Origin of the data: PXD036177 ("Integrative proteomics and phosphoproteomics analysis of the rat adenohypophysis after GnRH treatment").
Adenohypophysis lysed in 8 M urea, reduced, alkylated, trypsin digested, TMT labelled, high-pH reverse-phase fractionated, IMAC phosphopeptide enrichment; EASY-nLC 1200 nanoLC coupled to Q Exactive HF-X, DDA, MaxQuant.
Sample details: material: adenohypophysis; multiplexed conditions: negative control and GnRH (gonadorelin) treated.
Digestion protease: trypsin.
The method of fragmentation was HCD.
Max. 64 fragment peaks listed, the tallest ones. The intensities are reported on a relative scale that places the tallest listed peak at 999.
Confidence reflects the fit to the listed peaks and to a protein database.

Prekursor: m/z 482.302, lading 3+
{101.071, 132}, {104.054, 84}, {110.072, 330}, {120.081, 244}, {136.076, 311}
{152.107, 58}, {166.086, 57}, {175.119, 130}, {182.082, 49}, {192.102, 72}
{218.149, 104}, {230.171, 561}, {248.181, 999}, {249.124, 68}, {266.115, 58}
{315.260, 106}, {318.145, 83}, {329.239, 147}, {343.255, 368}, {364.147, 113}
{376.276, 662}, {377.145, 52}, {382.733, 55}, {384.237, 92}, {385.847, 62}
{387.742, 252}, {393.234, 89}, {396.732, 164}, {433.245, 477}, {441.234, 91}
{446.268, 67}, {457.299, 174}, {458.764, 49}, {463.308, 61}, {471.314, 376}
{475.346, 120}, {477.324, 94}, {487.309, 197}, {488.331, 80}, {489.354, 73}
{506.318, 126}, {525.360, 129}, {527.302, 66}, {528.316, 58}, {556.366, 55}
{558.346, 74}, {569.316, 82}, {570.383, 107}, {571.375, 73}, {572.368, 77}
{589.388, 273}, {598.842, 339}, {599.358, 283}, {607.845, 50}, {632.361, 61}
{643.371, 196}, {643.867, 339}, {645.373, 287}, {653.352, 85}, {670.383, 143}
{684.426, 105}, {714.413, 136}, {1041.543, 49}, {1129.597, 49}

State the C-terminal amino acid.
Lysine, symbol K.

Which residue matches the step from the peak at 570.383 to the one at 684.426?
The observed gap, 114.043, agrees with the residue mass of asparagine (N), 114.043.

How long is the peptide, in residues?
Peptide length = 9 residues.

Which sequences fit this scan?
[+229.1629]-VQLNTANVK[+229.1629] (confidence 99%)

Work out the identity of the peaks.
101.071 = immonium Q, 230.171 = cleaved tag, 329.239 = b1, 376.276 = y1, 457.299 = b2, 475.346 = y2, 570.383 = b3, 571.375 = y3-18, 572.368 = y3-17, 589.388 = y3, 684.426 = b4

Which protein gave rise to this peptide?
Small ribosomal subunit protein mS31 (Mrps31, B0BN56), residues 99 to 107.

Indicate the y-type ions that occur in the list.
y1, y2 and y3.

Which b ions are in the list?
b1, b2, b3 and b4.